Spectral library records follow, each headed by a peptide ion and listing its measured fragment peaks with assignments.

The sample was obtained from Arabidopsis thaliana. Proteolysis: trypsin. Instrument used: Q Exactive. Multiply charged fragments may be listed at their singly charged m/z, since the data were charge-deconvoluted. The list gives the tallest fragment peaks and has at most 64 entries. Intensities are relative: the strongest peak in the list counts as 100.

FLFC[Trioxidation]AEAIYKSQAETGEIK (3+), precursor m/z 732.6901
157.1334 8
173.1282 46
175.1187 15
186.1235 35
201.0865 15 int. AE
201.1231 52
214.1184 14
226.1188 7
229.1174 7
233.1644 100 a2
249.1592 9
260.1959 25 y2
261.1593 52 b2
272.1229 8 int. AEA
292.1644 24 int. YK
314.1706 10 int. EAI
369.1766 16
401.2177 19
408.2262 37 b3
451.2690 22
483.1906 9 int. LFC[Trioxidation]A
486.2434 9
499.1488 13 int. FC[Trioxidation]AE
545.7906 16 y10^2
547.3060 27 y5
548.2887 11
550.2423 11
559.2183 7 b4
570.1867 9
593.3383 30
599.3259 16
602.2678 8
612.2313 7
627.3202 22 y11^2
630.2546 9 b5
663.3232 14
664.3768 40
676.3547 23 y6
710.3766 12 y13-H2O^2
712.4122 7
747.3901 35 y7
763.4490 40
776.4073 11
802.4298 11
858.4194 6 y8-NH3
875.4493 12 y8
876.5319 15
945.4733 6
962.4763 86 y9
964.5648 23
1034.5988 18
1090.5682 32 y10
1107.5364 8
1149.6288 38
1253.6383 58 y11
1263.7145 40
1366.7235 24 y12
1437.7555 65 y13
1548.7791 14 y14-H2O
1566.7990 57 y14
1637.8408 36 y15
1842.9163 15
1955.9982 13
2181.0979 10
Conf.: 0.90

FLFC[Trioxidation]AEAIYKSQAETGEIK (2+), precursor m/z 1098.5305
222.6604 4
224.2202 6
233.1658 5 a2
260.1975 15 y2
261.1601 14 b2
408.2279 19 b3
423.1180 5 int. C[Trioxidation]AEA
446.2614 20 y4
451.2698 4
477.2430 7
499.1508 5 int. FC[Trioxidation]AE
547.3121 24 y5
548.2968 15
559.2228 5 b4
584.6851 4
602.2659 12 a5
630.2608 23 b5
676.3529 11 y6
683.2732 5
684.3639 7
747.3880 12 y7
759.3062 18 b6
819.4211 31 y15^2
830.3420 13 b7
861.4236 4
875.4489 8 y8
949.4632 5
962.4747 43 y9
1090.5652 31 y10
1107.5396 6
1154.3156 5
1253.6405 100 y11
1366.7168 50 y12
1437.7585 18 y13
1437.7695 21
1566.8015 52 y14
1789.2072 5
Conf.: 0.90